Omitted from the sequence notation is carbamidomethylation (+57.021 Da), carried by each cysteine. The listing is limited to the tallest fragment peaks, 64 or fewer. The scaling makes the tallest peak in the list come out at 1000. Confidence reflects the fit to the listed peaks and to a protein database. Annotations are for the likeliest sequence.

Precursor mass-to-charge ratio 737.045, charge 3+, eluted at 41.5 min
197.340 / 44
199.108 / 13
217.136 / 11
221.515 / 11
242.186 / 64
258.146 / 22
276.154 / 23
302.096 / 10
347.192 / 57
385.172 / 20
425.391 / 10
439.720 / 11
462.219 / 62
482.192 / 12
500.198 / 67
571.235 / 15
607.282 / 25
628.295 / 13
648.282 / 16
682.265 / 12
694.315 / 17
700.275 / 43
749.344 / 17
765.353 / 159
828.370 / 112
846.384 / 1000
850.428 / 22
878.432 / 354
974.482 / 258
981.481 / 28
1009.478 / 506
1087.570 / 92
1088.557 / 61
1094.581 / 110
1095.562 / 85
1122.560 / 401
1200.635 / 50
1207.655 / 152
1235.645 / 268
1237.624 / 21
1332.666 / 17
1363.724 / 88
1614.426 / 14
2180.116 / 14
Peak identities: 846.38 [y_8], 1009.48 [b_9], 1122.56 [b_10], 878.43 [b_8], 1235.65 [b_11], 974.48 [y_9], 765.35 [b_7], 1207.66 [a_11], 828.37 [y_8-H2O], 1087.57 [y_10], 1363.72 [b_12], 500.20 [int(PTADD)], 242.19 [int(IK)], 462.22 [y_4], 347.19 [y_3], 1200.64 [y_11], 981.48 [a_9], 607.28 [b_5], 276.15 [y_2], 258.15 [y_2-H2O], 385.17 [int(PTAD)], 694.32 [b_6], 648.28 [y_6], 571.24 [int(PTADDA)], 199.11 [int(PT)], 439.72 [b_8 2+], 302.10 [int(ADD)]
Top candidate: YRGTESALMIIKPTADDAEK - 99%
Mods: none
Bond coverage: 12 of 19
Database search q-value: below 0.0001
Protein: 5-oxoprolinase (SMACR_03136, A0A8S8ZXX1)
Organism: Sordaria macrospora

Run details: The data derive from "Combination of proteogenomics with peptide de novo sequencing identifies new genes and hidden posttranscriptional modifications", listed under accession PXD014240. Biological source: Sordaria macrospora. Recorded for this sample: strain: R19027 (wild type); genotype: wild type; genome: PRJNA391581; material: mycelium; time: 7 days; medium: BMM liquid medium; method: trypsin digestion, pH 8. Protease used: trypsin.